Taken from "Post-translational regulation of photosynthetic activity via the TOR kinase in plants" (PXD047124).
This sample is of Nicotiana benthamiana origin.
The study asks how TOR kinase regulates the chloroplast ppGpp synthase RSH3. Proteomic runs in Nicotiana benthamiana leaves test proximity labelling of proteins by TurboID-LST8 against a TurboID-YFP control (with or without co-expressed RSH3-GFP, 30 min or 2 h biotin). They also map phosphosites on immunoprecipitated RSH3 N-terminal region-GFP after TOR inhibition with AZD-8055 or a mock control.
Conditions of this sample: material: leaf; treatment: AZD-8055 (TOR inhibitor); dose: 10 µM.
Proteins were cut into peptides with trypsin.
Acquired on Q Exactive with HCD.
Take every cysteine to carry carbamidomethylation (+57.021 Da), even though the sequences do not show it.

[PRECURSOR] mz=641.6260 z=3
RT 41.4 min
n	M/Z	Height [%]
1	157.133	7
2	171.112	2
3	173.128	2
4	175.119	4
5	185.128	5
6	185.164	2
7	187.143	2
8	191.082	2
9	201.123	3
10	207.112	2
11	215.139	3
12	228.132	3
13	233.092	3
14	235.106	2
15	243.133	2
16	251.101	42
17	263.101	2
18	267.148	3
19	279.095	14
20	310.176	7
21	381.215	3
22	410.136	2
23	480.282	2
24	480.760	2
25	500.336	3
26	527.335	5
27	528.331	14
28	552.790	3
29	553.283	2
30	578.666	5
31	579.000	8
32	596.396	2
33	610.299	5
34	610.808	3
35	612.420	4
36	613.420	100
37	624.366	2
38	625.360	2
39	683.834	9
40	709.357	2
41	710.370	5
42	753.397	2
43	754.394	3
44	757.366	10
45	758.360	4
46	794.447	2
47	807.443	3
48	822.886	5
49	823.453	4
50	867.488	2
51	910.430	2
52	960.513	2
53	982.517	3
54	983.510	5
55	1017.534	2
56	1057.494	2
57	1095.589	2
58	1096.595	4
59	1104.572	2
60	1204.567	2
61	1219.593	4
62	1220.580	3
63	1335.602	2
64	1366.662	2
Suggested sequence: DYMFFDSGHLTEVAYK
Match probability: 0.99
Modifications: none; Chemical formula: C89H123N19O27S; Monoisotopic mass: 1921.8557 Da; Precursor mass error: +0.3 ppm; Matched intensity: 34%; Backbone bonds with an ion: 12 of 15; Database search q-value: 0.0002; Protein: GDSL esterase/lipase 2 (LOC107770381, A0A1S3XYZ9); Residues: 457-472; Measured neutral mass: 1921.856 Da
Peak labels:
a2 251.101
b2 279.095
y13(2+) 757.366
y12(2+) 683.834
y2 310.176
y11(2+) 610.299
y6 710.370
y14(2+) 822.886
y11 1219.593
y7 823.453
y10(2+) 552.790
y3 381.215
y12 1366.662
y9 1017.534
y8 960.513
b3 410.136
y10 1104.572
y4 480.282
y8(2+) 480.760